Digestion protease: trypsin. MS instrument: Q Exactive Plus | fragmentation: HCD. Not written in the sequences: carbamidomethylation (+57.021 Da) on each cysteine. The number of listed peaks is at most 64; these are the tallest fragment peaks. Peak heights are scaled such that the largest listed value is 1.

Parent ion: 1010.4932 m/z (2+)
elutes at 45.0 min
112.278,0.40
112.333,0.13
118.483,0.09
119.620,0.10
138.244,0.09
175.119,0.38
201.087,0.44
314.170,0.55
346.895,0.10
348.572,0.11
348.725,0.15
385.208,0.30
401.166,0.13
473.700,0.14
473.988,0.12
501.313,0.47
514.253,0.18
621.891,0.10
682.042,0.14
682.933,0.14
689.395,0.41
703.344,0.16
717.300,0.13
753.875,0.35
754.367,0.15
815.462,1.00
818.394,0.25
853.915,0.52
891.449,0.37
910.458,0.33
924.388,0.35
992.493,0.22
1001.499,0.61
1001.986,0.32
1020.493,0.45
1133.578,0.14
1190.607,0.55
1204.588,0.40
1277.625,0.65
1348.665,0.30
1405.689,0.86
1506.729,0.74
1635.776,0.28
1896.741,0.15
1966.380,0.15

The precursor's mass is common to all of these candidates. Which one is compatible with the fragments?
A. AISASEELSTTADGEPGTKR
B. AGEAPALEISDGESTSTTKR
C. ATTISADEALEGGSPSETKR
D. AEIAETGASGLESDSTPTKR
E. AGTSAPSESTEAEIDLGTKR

Result: D, AEIAETGASGLESDSTPTKR. Series b and y, matched ions: 1 for A, 1 for B, 1 for C, 21 for D and 2 for E.

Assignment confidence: confident
Peak assignments: 175.119 is y1, 201.087 is b2, 314.170 is b3, 385.208 is b4, 401.166 is internal DSTP, 501.313 is y4, 514.253 is b5, 689.395 is y6, 703.344 is y14++, 753.875 is y15++, 818.394 is y16++, 853.915 is y17++, 891.449 is y8, 910.458 is y18++, 1001.499 is p-H2O++, 1001.986 is p-NH3++, 1020.493 is y9, 1133.578 is y10, 1190.607 is y11, 1277.625 is y12, 1348.665 is y13, 1405.689 is y14, 1506.729 is y15, 1635.776 is y16